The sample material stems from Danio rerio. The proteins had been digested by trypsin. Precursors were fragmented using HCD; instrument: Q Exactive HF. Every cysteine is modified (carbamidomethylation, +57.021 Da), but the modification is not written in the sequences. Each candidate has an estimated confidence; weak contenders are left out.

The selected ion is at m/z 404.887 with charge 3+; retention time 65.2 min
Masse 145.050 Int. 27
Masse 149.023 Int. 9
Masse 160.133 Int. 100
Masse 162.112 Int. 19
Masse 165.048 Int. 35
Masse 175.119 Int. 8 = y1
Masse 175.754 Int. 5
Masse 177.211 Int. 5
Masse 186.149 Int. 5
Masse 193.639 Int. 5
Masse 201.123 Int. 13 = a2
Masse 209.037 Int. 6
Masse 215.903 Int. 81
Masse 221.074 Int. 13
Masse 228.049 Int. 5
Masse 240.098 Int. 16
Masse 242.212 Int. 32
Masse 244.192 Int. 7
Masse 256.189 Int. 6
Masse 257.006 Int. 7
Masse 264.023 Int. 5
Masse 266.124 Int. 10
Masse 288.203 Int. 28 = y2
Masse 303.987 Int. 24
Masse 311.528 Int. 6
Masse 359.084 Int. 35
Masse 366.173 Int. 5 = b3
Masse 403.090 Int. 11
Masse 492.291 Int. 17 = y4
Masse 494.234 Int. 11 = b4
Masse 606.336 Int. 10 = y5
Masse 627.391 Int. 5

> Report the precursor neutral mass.
Taking the proton mass 1.00728 off the m/z and then multiplying by 3 gives 1211.639 Da.

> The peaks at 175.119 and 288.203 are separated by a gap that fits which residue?
Taking the difference yields 113.084, in agreement with leucine or isoleucine (L/I), residue mass 113.084.

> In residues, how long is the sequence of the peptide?
Number of residues: 10.

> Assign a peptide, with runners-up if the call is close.
DIHQLNGFLR - very high

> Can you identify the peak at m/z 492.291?
m/z 492.291 is due to y4, that is, the last 4 residues (GFLR), charge 1+.

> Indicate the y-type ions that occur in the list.
y1, y2, y4 and y5.

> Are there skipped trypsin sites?
None present.

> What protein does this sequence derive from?
Dipeptidyl peptidase 2 isoform X1 (dpp7, A0AC58JIV0), residues 303 to 312.